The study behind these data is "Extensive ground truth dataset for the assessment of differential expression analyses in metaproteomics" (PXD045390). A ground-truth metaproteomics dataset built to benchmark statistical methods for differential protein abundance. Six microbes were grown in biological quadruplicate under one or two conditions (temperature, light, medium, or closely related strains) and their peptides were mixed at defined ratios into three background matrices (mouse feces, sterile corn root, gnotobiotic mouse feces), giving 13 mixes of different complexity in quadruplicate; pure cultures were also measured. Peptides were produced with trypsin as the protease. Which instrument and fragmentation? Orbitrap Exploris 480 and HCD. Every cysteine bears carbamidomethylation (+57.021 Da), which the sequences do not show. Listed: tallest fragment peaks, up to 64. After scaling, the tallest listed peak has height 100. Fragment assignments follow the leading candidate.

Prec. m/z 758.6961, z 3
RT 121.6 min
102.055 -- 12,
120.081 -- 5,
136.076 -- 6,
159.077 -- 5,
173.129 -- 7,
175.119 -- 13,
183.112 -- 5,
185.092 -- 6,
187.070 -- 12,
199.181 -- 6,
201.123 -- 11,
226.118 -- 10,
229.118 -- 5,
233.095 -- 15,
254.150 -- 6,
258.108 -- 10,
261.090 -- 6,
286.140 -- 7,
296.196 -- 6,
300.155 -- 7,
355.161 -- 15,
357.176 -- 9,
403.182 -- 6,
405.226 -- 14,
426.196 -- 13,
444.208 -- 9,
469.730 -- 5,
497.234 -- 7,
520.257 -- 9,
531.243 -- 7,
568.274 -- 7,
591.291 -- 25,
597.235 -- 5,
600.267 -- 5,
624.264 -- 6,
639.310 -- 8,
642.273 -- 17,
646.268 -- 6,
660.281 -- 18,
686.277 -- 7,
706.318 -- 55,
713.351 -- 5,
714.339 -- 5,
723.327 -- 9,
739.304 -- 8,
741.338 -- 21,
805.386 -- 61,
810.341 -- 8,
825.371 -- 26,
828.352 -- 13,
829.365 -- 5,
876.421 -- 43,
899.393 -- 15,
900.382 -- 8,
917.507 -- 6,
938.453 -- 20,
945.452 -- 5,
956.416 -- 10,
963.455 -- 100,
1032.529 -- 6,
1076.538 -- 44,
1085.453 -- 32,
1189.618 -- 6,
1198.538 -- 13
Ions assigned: y1 +R = 175.119; y3 +MV = 405.226; y4 +D = 520.257; y5 +A = 591.291; y6 +D = 706.318; y7 +V = 805.386; y8 +A = 876.421; y9 +S = 963.455; y10 +I = 1076.538; y11 +I = 1189.618; b2 +EM = 261.090; b6 = 686.277; b8 +AA = 828.352; b9 +A = 899.393; b10 +G = 956.416; b11 +E = 1085.453; b12 +I = 1198.538; y9-H2O = 945.452; b5-H2O = 597.235; b7-H2O = 739.304; b8-H2O = 810.341; a1 = 102.055; a2 = 233.095; int. SA = 159.077; int. IS-CO = 173.129; int. IS-H2O = 183.112; int. GE = 187.070; int. IS = 201.123; int. PQ = 226.118; int. QE = 258.108; int. AVD = 286.140; int. GEI = 300.155; int. PQE = 355.161; int. AVDA = 357.176; int. PQEA = 426.196; int. PQEAA = 497.234; int. PQEAAA = 568.274
Interpretation: EMPQEAAAAGEIISAVDADMVR
ID confidence: 99%
PTMs: none | Formula: C94H156N26O35S2 | Calculated monoisotopic mass: 2273.0668 Da | Explained intensity: 73% | Cleavages seen: 15 of 21 | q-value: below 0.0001 | From protein: Transmembrane protein (RL3895, Q1MCE6) | Organism: Rhizobium johnstonii | Order not shown by the fragments: E1-M2, P3-A6, M20-V21